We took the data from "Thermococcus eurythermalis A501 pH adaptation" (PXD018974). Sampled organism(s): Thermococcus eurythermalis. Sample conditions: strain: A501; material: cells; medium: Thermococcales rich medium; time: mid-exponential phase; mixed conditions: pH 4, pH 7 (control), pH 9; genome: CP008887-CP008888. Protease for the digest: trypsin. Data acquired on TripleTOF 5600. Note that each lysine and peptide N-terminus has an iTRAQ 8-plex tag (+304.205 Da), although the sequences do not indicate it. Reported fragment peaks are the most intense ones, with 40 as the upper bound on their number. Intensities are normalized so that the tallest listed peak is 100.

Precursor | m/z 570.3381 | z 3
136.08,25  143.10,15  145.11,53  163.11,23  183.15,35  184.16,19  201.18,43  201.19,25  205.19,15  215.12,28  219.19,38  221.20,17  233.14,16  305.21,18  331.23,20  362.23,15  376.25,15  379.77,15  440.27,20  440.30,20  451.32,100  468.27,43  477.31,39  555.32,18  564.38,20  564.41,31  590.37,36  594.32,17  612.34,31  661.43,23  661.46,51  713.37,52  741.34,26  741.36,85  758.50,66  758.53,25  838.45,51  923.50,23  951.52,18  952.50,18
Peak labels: 136.08 is imm(Y); 331.23 is y(3)++; 379.77 is y(4)++; 440.27 is a(1)+; 451.32 is y(1)+; 468.27 is b(1)+; 555.32 is b(2)+; 564.41 is y(2)+; 594.32 is b(3)-H2O+; 612.34 is b(3)+; 661.46 is y(3)+; 741.36 is b(4)+; 758.50 is y(4)+; 838.45 is b(5)+; 951.52 is b(6)+
Proposed peptide: YSGEPIPPIK
Estimated confidence: 99%
Modifications: only the fixed ones; Elemental formula: C66[13C]14H129N17[15N]2O21; Monoisotopic mass: 1708.0021 Da; Explained intensity: 47%; Neutral mass: 1707.992 Da; Order taken from the database: none